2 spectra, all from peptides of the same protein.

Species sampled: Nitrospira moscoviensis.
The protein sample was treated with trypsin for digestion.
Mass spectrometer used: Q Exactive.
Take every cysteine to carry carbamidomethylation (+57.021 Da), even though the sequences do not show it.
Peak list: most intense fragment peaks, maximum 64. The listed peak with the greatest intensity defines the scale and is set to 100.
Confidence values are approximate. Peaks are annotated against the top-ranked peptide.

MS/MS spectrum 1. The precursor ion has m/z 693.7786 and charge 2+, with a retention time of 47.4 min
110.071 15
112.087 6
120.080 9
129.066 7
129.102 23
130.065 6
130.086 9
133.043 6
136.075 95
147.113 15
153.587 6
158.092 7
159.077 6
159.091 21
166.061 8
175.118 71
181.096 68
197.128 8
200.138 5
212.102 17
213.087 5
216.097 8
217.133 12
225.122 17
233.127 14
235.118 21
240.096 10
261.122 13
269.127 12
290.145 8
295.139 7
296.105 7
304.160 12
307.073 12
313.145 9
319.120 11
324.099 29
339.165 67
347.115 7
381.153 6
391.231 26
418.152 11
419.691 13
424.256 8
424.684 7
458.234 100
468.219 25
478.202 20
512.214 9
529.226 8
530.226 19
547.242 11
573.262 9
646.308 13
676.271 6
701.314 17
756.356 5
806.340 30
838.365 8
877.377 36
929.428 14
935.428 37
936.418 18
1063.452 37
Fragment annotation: 112.087: R-NH3 immonium, 133.043: C(cam) immonium, 136.075: Y immonium, 158.092: y1-NH3+, 159.091: W immonium, 175.118: y1+, 290.145: y2+, 296.105: a2+, 324.099: b2+, 418.152: int(CWA), 529.226: y4-H2O+, 547.242: y4+, 646.308: y5+, 806.340: y6+, 877.377: y7+, 1063.452: y8+
Peptide call: YCWACVQEDR (0.99)

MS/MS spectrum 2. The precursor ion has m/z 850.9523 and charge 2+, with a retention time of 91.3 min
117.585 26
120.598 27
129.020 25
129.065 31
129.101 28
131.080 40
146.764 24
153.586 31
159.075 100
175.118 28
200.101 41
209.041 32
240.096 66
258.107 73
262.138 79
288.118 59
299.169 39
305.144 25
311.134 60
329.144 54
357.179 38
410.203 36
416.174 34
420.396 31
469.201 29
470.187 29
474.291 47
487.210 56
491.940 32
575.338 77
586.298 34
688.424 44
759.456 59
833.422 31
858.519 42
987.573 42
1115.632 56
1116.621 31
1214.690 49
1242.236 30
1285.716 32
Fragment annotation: 129.101: y1-H2O+, 131.080: a2+, 159.075: b2+, 200.101: int(QA), 240.096: int(EQ-H2O), 258.107: int(EQ), 262.138: y2+, 288.118: b3+, 299.169: int(QAV), 311.134: int(AEQ-H2O), 329.144: int(AEQ), 416.174: b4+, 469.201: b5-H2O+, 470.187: b5-NH3+, 474.291: y4+, 487.210: b5+, 575.338: y5+, 688.424: y6+, 759.456: y7+, 858.519: y8+, 987.573: y9+, 1115.632: y10+, 1214.690: y11+, 1285.716: y12+
Peptide call: SAEQAVQEVALTLVDK (0.99)

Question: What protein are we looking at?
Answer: TniQ domain-containing protein (NITMOv2_0117, A0A0K2G7H6).

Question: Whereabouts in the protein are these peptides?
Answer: YCWACVQEDR (128-137), SAEQAVQEVALTLVDK (183-198).

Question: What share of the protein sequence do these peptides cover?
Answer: 26 of the 378 residues, or 7%.